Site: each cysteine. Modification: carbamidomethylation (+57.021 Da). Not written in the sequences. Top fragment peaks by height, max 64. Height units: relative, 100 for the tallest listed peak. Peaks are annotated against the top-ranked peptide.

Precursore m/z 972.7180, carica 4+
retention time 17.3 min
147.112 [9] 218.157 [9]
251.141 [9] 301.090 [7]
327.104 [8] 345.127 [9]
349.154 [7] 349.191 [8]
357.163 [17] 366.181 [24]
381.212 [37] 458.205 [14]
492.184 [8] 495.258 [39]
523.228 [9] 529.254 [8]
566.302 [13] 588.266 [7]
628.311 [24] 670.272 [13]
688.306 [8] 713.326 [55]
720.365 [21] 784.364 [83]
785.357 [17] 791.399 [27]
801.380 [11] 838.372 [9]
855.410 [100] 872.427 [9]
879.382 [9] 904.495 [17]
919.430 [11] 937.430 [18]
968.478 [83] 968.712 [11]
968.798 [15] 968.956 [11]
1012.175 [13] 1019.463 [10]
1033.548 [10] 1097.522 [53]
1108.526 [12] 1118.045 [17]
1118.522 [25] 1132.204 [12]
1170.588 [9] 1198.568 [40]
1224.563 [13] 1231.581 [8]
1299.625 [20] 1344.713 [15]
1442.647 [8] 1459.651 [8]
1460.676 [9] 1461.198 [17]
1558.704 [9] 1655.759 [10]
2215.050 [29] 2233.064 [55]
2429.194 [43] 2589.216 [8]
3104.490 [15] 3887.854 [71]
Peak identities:
y1 +K	147.112
y3 +YA	381.212
y4 +N	495.258
y5 +A	566.302
y6 +M(+15.99)	713.326
y6++	357.163
y7 +A	784.364
y8 +A	855.410
y9 +L	968.478
y10 +E	1097.522
y11 +T	1198.568
y12 +T	1299.625
y13 +C	1459.651
y14 +V	1558.704
y15 +P	1655.759
b3 +IHD	366.181
b5 +YV	628.311
b9	1019.463
b10 +V	1118.522
b12 +IL	1344.713
b20	2233.064
b22 +PV	2429.194
b23 +C	2589.216
b26++ +TTE	1460.676
b28 +LA	3104.490
y7-CH4SO	720.365
y8-CH4SO	791.399
y13-NH3	1442.647
b8-H2O	838.372
b20-H2O	2215.050
b20-NH3++	1108.526
parent	3887.854
internal TPVC	458.205
Candidate sequences: {"IHDYVGNGYVILFSHPGDFTPVCTTELAAM(+15.99)ANYAK": "very strong, 99%"}
Modifications: oxidation on M30
Chemical formula: C176H259N43O53S2
Error: +2.4 ppm
Explained intensity: 75%
Backbone bonds with an ion: 19 of 34

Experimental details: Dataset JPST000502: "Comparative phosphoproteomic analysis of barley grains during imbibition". The study asks how after-ripening, which reduces grain dormancy, changes phosphosignaling in barley embryos during water imbibition. Freshly harvested and after-ripened half-grains were imbibed for 0, 1, 3 and 10 h, and the phosphoproteomes of the dissected embryos were compared. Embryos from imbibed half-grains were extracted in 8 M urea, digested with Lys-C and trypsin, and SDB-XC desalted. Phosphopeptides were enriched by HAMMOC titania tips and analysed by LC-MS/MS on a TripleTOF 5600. Sample conditions: organism: Hordeum vulgare; strain: Golden Promise; material: embryo; extract: phosphopeptide enrichment (HAMMOC, titania). The proteins had been digested by trypsin. Data were collected on TripleTOF 5600.